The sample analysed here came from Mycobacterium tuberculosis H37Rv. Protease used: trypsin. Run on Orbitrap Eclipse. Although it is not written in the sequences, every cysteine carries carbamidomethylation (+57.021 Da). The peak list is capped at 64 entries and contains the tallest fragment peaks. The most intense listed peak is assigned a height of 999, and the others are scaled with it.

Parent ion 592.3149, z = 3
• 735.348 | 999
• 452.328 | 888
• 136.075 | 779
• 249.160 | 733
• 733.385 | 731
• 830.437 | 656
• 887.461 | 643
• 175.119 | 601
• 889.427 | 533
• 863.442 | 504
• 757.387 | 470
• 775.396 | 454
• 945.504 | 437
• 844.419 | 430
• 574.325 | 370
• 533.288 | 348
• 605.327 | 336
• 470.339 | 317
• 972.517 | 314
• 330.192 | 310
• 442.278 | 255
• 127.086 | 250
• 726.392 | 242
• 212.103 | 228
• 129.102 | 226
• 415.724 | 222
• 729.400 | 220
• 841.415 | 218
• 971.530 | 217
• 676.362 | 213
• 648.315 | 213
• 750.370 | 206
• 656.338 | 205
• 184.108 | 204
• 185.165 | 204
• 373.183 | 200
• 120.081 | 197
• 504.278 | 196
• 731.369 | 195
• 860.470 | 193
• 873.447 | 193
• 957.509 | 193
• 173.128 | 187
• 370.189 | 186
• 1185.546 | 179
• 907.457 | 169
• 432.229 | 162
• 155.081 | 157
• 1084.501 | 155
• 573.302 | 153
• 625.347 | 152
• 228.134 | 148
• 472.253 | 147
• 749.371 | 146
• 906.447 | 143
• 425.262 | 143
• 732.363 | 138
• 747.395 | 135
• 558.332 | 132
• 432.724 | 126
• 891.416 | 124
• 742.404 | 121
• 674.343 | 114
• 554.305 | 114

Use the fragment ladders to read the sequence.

The 3+ precursor at m/z 592.3149 corresponds to a neutral mass of 1773.923 Da.

Stepping through the y ions from the C-terminus, beginning from water plus a proton (19.018):
y1 175.119: +156.101 = R
y? 504.278: +329.159 = a gap (residues unknown)
y? 605.327: +101.049 = T
y? 676.362: +71.035 = A
y? 733.385: +57.023 = G
y? 830.437: +97.052 = P
y? 887.461: +57.024 = G
Last y ion to whole peptide (MH+): 887.47 = a gap (residues unknown)

The b ions, taken from the N-terminus, build up from a proton (1.007):
b? 373.183: +372.176 = perhaps W + W
b? 472.253: +99.070 = V
b? 573.302: +101.049 = T
b? 674.343: +101.041 = T
b? 775.396: +101.053 = T
b? 945.504: +170.108 = maybe A + V, or G + L/I; order not shown

Across the two ladders, b 775.396 to the complement of y 887.461: 113.08 = L/I

These steps get as far as <372.176>VTTTLGPGAT<329.159>R, leaving the gaps open. L stands for leucine or isoleucine, which have the same mass.

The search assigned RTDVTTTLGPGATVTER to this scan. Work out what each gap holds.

372.176: RTD, 372.176 by calculation
329.159: VTE, 329.159 by calculation
The peptide's calculated mass is 1773.922 Da.

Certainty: 99%
Explained peaks:
733.385  y(7)
830.437  y(8)
887.461  y(9)
175.119  y(1)
757.387  b(7)-H2O
775.396  b(7)
945.504  b(9)
605.327  y(5)
212.103  int. GPG
415.724  y(8)^2
676.362  y(6)
656.338  b(6)-H2O
373.183  b(3)
504.278  y(4)
573.302  b(5)
472.253  b(4)
674.343  b(6)
Another precursor seems to contribute: GGSSGFVTDQDTAELHR [z=3] - y(3) 425.262, y(4) 554.305, y(5) 625.347, y(6) 726.392, y(7) 841.415, y(9) 1084.501, y(10) 1185.546